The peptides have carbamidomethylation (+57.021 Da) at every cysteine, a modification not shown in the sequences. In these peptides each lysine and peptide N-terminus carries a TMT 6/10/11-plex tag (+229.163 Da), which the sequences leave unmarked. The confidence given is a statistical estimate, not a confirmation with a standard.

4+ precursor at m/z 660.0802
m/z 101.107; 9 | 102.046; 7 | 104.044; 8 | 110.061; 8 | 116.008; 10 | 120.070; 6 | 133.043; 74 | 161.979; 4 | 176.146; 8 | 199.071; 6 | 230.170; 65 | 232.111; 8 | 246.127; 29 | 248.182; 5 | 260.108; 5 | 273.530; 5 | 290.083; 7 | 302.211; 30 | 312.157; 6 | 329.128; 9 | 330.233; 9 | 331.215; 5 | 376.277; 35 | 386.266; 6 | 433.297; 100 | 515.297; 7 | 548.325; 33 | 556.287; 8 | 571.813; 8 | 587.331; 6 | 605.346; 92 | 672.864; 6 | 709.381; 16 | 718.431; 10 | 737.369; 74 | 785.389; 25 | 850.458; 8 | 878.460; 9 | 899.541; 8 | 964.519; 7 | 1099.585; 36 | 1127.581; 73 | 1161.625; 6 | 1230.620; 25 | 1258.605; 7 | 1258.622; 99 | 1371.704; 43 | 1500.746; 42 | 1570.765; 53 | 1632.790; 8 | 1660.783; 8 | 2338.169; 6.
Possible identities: {"RPHETGGYMLECVCLGN[Deamidated]GK": 0.99}
Modifications: deamidation on N17 | Formula: C106[13C]8H183N29[15N]2O34S3 | Precursor mass error: +0.1 ppm | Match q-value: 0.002 | Protein match: Fibronectin (FN1, P02751) | Location: 156-174 | Taxon: Homo sapiens | Residues the ladder does not order: R1-G7
Annotated peaks:
m/z 101.107; 9 ? | 102.046; 7 ? | 104.044; 8 ? | 110.061; 8 ? | 116.008; 10 ? | 120.070; 6 ? | 133.043; 74 Imm-C(cam) | 161.979; 4 ? | 176.146; 8 ? | 199.071; 6 ? | 230.170; 65 intact tag | 232.111; 8 int CV-CO | 246.127; 29 ? | 248.182; 5 ? | 260.108; 5 int CV | 273.530; 5 ? | 290.083; 7 int EC | 302.211; 30 ? | 312.157; 6 ? | 329.128; 9 ? | 330.233; 9 ? | 331.215; 5 ? | 376.277; 35 y1 | 386.266; 6 ? | 433.297; 100 y2 | 515.297; 7 ? | 548.325; 33 y3 | 556.287; 8 ? | 571.813; 8 ? | 587.331; 6 ? | 605.346; 92 y4 | 672.864; 6 ? | 709.381; 16 ? | 718.431; 10 y5 | 737.369; 74 ? | 785.389; 25 ? | 850.458; 8 ? | 878.460; 9 y6 | 899.541; 8 ? | 964.519; 7 b7 | 1099.585; 36 a8 | 1127.581; 73 b8 | 1161.625; 6 ? | 1230.620; 25 a9 | 1258.605; 7 ? | 1258.622; 99 b9 | 1371.704; 43 b10 | 1500.746; 42 b11 | 1570.765; 53 ? | 1632.790; 8 a12 | 1660.783; 8 b12 | 2338.169; 6 ?.

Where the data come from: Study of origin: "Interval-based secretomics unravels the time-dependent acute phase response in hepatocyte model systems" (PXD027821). The origin of the sample is Homo sapiens. The sample: material: secretome (cell culture supernatant). Digested with trypsin. Data were collected on Q Exactive.